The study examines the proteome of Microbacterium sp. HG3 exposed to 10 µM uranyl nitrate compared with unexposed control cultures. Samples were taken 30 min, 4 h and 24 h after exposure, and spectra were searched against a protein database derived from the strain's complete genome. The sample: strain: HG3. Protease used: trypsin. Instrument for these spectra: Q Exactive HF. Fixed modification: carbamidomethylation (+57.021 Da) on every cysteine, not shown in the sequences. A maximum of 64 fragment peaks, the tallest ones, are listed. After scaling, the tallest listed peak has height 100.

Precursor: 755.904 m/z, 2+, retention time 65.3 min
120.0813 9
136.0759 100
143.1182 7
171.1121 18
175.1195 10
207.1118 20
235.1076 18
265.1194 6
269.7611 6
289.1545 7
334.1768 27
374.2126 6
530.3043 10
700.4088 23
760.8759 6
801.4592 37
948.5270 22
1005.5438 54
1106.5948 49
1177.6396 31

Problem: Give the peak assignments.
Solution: 175.1195: y1, 374.2126: y4, 530.3043: y6, 700.4088: y8, 801.4592: y9, 948.5270: y10, 1005.5438: y11, 1106.5948: y12, 1177.6396: y13, 171.1121: b2, 334.1768: b3, 143.1182: a2, 207.1118: int(AY-CO), 235.1076: int(AY), 120.0813: F immonium, 136.0759: Y immonium

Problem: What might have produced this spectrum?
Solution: VAYATGFTGLGVGAAR (0.99)

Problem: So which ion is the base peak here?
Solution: At m/z 136.0759 the ion is Y immonium, which denotes the immonium ion of tyrosine.